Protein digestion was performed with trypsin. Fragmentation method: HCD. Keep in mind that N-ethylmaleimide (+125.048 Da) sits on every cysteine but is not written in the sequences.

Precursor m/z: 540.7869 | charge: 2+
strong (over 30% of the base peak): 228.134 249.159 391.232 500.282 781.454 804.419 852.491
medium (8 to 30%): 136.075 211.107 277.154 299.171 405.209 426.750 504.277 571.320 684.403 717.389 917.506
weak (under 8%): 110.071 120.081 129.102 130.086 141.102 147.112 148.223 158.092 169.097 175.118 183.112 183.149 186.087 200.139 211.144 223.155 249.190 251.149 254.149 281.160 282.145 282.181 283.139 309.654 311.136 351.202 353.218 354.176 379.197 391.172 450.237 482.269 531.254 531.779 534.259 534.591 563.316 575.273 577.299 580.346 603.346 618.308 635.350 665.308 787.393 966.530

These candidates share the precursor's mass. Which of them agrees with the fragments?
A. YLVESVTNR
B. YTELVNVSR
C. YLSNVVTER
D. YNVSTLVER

C (YLSNVVTER). Matches among the b and y ions: 4 for A, 2 for B, 9 for C and 2 for D.

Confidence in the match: 0.99
Fragment matches:
136.075: imm(Y)
158.092: y(1)-NH3
175.118: y(1)
249.159: a(2)
277.154: b(2)
405.209: y(3)
504.277: y(4)
531.779: precursor-H2O++
577.299: b(5)
603.346: y(5)
717.389: y(6)
787.393: y(7)-NH3
804.419: y(7)
917.506: y(8)